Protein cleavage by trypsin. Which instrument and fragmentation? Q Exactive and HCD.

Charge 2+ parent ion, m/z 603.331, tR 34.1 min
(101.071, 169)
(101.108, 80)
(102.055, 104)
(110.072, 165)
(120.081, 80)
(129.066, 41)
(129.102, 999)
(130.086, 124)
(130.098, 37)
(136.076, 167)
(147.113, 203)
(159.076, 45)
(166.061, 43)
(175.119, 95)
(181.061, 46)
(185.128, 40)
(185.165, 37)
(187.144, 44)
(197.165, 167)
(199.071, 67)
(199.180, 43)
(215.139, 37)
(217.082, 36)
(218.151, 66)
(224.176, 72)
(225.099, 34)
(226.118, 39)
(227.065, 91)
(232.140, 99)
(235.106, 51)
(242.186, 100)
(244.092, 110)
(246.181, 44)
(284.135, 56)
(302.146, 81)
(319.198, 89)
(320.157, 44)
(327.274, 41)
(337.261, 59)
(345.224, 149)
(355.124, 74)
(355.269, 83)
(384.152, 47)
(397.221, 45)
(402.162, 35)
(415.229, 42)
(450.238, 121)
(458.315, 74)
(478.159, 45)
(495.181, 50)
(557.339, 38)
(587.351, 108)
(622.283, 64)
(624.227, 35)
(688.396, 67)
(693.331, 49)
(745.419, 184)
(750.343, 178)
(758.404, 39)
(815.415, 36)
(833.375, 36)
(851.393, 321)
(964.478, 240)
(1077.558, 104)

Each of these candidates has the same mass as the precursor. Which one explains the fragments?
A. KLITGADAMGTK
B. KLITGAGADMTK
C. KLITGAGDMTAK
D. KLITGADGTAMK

C
For the b and y ions, the match counts are 9 for A, 9 for B, 12 for C and 10 for D.

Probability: 99%
Peak assignments:
101.108,a1
129.102,y1-H2O
130.086,y1-NH3
147.113,y1
218.151,y2
224.176,b2-H2O
242.186,b2
244.092,AGD internal
319.198,y3
327.274,a3
337.261,b3-H2O
355.269,b3
450.238,y4
622.283,y6
693.331,y7
750.343,y8
833.375,y9-H2O
851.393,y9
964.478,y10
1077.558,y11